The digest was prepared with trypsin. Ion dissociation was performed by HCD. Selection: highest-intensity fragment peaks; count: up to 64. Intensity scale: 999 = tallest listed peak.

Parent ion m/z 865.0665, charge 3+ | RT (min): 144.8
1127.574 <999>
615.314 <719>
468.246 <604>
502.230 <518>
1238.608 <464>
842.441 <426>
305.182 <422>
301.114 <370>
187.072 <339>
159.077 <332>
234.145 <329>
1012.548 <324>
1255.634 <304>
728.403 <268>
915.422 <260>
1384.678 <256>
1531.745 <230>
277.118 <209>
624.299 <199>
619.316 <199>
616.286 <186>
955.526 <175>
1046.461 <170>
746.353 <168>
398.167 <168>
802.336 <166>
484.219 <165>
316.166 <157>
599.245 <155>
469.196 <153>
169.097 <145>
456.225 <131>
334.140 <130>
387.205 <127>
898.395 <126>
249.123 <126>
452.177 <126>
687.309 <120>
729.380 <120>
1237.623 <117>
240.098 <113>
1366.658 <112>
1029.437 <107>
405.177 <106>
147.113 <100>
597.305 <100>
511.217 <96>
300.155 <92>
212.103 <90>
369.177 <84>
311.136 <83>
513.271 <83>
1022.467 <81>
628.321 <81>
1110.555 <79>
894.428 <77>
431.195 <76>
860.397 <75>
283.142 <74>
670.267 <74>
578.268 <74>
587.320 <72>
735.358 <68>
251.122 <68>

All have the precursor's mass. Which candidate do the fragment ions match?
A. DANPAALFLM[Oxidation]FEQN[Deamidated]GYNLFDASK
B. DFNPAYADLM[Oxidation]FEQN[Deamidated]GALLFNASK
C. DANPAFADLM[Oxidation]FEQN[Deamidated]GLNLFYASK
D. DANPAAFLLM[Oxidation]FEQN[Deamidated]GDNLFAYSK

C (DANPAFADLM[Oxidation]FEQN[Deamidated]GLNLFYASK).

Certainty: 99%
Assigned peaks: {"y_1 +K": 147.113, "y_2 +S": 234.145, "y_3 +A": 305.182, "y_4 +Y": 468.246, "y_5 +F": 615.314, "y_6 +L": 728.403, "y_7 +N": 842.441, "y_8 +L": 955.526, "y_9 +G": 1012.548, "y_10 +N[Deamidated]": 1127.574, "y_11 +Q": 1255.634, "y_11^2": 628.321, "y_12 +E": 1384.678, "y_13 +F": 1531.745, "b_2 +DA": 187.072, "b_3 +N": 301.114, "b_4 +P": 398.167, "b_7 +AFA": 687.309, "b_8 +D": 802.336, "b_9 +L": 915.422, "y_5-H2O": 597.305, "y_10-NH3": 1110.555, "y_11-H2O": 1237.623, "y_11-NH3": 1238.608, "y_11-H2O^2": 619.316, "y_12-H2O": 1366.658, "b_5-NH3": 452.177, "b_6-NH3": 599.245, "b_9-NH3": 898.395, "a_2": 159.077, "internal-PA": 169.097, "internal-NP": 212.103, "internal-FE-CO": 249.123, "internal-FE": 277.118, "internal-ANP": 283.142, "internal-ADL": 300.155, "internal-PAF": 316.166, "internal-FAD": 334.140, "internal-PAFA": 387.205, "internal-FEQ": 405.177, "internal-PAFAD": 502.230}